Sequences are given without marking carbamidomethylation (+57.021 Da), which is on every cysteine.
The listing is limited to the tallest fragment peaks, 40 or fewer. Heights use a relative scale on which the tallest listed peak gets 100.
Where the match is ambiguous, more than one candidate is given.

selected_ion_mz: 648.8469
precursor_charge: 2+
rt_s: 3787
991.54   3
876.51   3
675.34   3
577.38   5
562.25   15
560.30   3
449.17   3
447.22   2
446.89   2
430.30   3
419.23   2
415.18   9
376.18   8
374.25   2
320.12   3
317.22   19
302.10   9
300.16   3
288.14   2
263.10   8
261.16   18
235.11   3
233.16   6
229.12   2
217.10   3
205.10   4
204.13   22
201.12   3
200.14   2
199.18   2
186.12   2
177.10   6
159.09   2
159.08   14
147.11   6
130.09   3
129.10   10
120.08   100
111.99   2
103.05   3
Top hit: TGFDADIFIIGK, very high, 99%
Theoretical neutral mass: 1295.6762 Da; Share of listed intensity explained: 87%; Source protein: Antigen p83/100 (TPE_2735, S5ZR96)
Peak labels: 120.08 [Imm-F] | 129.10 [y1-H2O] | 130.09 [y1-NH3] | 147.11 [y1] | 159.08 [b2] | 177.10 [int. GF-CO] | 186.12 [y2-H2O] | 201.12 [int. DI-CO] | 204.13 [y2] | 205.10 [int. GF] | 229.12 [int. DI] | 233.16 [int. IF-CO] | 235.11 [int. FD-CO] | 261.16 [int. IF] | 263.10 [int. FD] | 288.14 [b3-H2O] | 300.16 [int. ADI] | 302.10 [int. DAD] | 317.22 [y3] | 320.12 [int. GFD] | 376.18 [int. DIF] | 415.18 [int. DADI] | 430.30 [y4] | 449.17 [int. FDAD] | 577.38 [y5] | 876.51 [y8] | 991.54 [y9]

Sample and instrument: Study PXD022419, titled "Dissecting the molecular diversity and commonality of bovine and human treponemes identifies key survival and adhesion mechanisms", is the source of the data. Conditions of this sample: organism: Treponema pedis; material: cell pellet. Cleavage enzyme: trypsin. What were the spectra measured on? Q Exactive.